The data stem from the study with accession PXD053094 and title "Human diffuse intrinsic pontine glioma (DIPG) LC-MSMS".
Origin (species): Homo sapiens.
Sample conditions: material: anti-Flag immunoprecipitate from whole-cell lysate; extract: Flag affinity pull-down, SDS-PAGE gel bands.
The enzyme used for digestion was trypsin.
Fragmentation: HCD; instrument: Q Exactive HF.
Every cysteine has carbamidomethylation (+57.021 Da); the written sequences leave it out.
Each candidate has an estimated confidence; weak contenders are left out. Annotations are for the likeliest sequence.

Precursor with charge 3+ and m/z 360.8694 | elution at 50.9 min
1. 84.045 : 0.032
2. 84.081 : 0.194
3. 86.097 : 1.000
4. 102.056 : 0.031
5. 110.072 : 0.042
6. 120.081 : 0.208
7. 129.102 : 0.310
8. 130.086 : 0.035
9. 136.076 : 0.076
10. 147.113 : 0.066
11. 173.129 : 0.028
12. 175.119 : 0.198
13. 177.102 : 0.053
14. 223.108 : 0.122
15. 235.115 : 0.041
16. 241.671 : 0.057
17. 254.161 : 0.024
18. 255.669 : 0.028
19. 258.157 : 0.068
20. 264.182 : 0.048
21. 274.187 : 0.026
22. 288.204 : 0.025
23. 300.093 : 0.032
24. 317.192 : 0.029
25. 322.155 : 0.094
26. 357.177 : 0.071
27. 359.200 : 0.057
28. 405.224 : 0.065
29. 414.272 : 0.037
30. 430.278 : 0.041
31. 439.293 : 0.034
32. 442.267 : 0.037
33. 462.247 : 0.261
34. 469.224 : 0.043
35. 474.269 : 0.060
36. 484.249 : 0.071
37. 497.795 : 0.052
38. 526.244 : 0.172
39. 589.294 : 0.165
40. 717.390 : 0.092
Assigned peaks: 175.12 is y1 +R; 322.16 is y2 +M[+15.9949]; 469.22 is y3 +F; 235.12 is y3²⁺; 526.24 is y4 +G; 442.27 is b4; 258.16 is y2-CH4SO; 405.22 is y3-CH4SO; 462.25 is y4-CH4SO; 414.27 is a4; 84.05 is imm(E-H2O); 84.08 is imm(K-NH3); 86.10 is imm(L/I); 102.06 is imm(E); 120.08 is imm(F)
Best hit: IKEALGFM[+15.9949]R
Match confidence: confident, 99%
Monoisotopic mass: 1079.5798 Da
Backbone bonds with an ion: 5 of 8
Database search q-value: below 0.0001
Source protein: Transcription elongation factor SPT6 (SUPT6H, Q7KZ85)
Position in protein: 359-367
Protein's organism: Homo sapiens
Observed mass: 1079.586 Da